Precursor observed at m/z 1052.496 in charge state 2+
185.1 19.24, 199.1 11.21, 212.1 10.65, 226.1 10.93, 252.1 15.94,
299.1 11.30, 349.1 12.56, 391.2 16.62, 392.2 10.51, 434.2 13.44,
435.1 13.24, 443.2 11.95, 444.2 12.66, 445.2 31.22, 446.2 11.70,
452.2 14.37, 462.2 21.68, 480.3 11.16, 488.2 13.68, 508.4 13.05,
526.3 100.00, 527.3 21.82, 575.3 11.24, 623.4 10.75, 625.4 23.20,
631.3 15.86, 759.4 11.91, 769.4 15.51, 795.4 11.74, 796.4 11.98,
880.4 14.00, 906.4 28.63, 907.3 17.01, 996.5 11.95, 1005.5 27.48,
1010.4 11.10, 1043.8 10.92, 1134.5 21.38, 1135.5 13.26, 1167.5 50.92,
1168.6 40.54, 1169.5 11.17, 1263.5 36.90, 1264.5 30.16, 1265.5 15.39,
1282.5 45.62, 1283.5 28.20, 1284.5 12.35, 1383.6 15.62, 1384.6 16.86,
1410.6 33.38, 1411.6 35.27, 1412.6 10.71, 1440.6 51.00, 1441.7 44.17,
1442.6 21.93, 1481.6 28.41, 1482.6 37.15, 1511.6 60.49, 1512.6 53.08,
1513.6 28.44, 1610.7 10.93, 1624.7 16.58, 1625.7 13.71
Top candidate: DK(+8)NEQAFEEVFQNANFR(+10)
Estimated confidence: confident
Modifications: a heavy SILAC label on K2 and a heavy SILAC label on R17 | Monoisotopic mass: 2102.9776 Da | Bond coverage: 11 of 16 | Source protein: Replication protein A 70 kDa DNA-binding subunit (RPA1, P27694) | Location: 552-568 | Measured neutral mass: 2102.977 Da
Annotated peaks: 185.1 -> y1 | 252.1 -> b2 | 349.1 -> b3-NH3 | 446.2 -> y3 | 623.4 -> y10-H2O^2+ or b5 | 631.3 -> y5 | 759.4 -> y6 | 906.4 -> y7 | 907.3 -> y7 isotope | 1005.5 -> y8 | 1134.5 -> y9 | 1135.5 -> y9 isotope | 1263.5 -> y10 | 1264.5 -> y10 isotope | 1410.6 -> y11 | 1411.6 -> y11 isotope | 1481.6 -> y12

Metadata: The sample was taken from Homo sapiens. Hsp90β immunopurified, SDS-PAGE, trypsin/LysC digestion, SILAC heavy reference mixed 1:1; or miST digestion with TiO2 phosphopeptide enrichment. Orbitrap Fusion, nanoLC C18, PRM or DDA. What were the spectra measured on? Orbitrap Fusion. Low-resolution MS/MS; allow 0.5 m/z on fragment masses.